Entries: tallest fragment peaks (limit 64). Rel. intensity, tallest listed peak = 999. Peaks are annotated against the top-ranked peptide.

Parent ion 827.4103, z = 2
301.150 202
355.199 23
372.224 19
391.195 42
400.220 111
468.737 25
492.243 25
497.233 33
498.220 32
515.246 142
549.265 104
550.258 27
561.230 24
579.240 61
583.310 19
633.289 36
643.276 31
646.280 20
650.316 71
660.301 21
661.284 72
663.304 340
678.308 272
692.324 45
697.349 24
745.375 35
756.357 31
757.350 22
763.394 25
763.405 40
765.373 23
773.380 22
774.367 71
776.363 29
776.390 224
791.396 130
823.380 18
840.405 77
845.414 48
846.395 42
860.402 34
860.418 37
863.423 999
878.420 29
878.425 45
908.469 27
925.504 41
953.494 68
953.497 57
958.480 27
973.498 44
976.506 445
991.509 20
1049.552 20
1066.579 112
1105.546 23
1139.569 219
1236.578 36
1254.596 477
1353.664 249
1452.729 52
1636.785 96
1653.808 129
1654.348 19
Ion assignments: y3 391.195 | y4 492.243 | y5 549.265 | y6 663.304 | y7 776.390 | y8 863.423 | y9 976.506 | y10 1139.569 | y11 1254.596 | y12 1353.664 | y13 1452.729 | b3 301.150 | b4 400.220 | b5 515.246 | b6 678.308 | b7 791.396 | b8 878.425 | b9 991.509 | b10 1105.546 | y6-NH3 646.280 | y8-H2O 845.414 | y8-NH3 846.395 | y11-H2O 1236.578 | b5-H2O 497.233 | b5-NH3 498.220 | b6-H2O 660.301 | b6-NH3 661.284 | b7-H2O 773.380 | b7-NH3 774.367 | b8-H2O 860.418 | b9-H2O 973.498 | a4 372.224 | a6 650.316 | a7 763.394 | precursor 1653.808
Proposed sequence: SNVVDYISLNGTSER 0.99
Chemical formula: C69H112N20O27
Share of listed intensity explained: 81%
Bond coverage: 11 of 14
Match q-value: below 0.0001
Organism: Chryseobacterium nematophagum
Observed mass: 1652.806 Da

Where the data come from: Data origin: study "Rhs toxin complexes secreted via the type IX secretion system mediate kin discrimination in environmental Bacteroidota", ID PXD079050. In terms of species, the sample is from Chryseobacterium nematophagum. Recorded for this sample: material: culture supernatant (secreted proteins); genotype: wild type; time: overnight culture; extract: TCA precipitation. Protease: trypsin. Acquisition was done on timsTOF HT.